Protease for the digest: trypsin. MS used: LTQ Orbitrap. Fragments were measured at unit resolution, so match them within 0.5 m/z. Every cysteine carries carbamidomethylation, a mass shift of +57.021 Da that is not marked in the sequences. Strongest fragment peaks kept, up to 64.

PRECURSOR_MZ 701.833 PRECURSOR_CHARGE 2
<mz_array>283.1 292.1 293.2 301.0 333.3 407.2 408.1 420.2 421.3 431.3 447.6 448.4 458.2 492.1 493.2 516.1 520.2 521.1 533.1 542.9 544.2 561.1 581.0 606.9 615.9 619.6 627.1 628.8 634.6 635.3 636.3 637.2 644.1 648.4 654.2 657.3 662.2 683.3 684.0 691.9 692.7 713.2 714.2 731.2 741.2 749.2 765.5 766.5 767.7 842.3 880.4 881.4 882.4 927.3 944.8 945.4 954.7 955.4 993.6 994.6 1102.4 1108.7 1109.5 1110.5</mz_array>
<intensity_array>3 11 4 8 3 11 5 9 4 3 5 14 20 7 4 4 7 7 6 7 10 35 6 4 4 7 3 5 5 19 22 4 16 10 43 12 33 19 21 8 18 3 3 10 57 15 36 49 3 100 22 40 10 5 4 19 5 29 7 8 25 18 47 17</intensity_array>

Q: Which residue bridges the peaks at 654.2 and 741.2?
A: A residue mass of 87.0, that of serine (S), matches the observed gap of 87.0.

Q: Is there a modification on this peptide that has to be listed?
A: Modifications to report: none.

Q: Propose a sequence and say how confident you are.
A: DGQFITSPVSHSGA
Assignment confidence: almost certain

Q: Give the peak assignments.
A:
  842.3 y9
  741.2 y8
  654.2 y7
  561.1 b5
  662.2 b6
  955.4 y10
  1102.4 y11
  458.2 y5
  945.4 b9
  635.3 y13-H2O²⁺
  692.7 parent-H2O²⁺
  644.1 b6-H2O or y13²⁺
  749.2 b7
  657.3 b13²⁺
  731.2 b7-H2O
  544.2 b5-NH3
  301.0 b3
  533.1 a5
  927.3 b9-H2O
  615.9 y12²⁺
  283.1 b3-H2O

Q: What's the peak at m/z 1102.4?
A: m/z 1102.4 is y11: the last 11 residues (FITSPVSHSGA), charge 1+.

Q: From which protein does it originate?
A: Adenylyl cyclase-associated protein (Q53K24), residues 487 to 500 (other genes whose proteins hold it: 2).

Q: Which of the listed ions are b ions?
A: b3, b5, b6, b7, b9 and b13.

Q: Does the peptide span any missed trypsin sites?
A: No, none.